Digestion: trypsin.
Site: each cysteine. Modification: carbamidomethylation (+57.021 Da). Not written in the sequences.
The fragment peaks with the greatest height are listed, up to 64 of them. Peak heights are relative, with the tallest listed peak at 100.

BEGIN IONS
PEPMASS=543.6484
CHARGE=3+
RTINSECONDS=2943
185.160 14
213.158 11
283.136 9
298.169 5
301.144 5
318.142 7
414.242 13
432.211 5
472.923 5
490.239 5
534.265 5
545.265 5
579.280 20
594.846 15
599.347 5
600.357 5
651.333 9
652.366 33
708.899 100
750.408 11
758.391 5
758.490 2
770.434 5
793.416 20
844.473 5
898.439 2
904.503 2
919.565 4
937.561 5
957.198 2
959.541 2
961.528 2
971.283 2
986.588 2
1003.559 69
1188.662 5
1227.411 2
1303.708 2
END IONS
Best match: LVNNGKPITIFQER - 99%
PTMs: none
Calculated monoisotopic mass: 1627.9046 Da
Precursor mass error: +11.5 ppm
Intensity explained: 67%
Bond coverage: 8 of 13
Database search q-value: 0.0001
Measured neutral mass: 1627.923 Da
Order taken from the database: G5-K6, P7-I8, Q12-R14
Annotation:
ion	m/z
y12^2	708.90
y8	1003.56
y6	793.42
y4	579.28
y10^2	594.85
a2	185.16
b2	213.16
y3	432.21
y12^3	472.92
b11^2	599.35
y13^2	758.39
b9	937.56
y10	1188.66
b9-H2O	919.57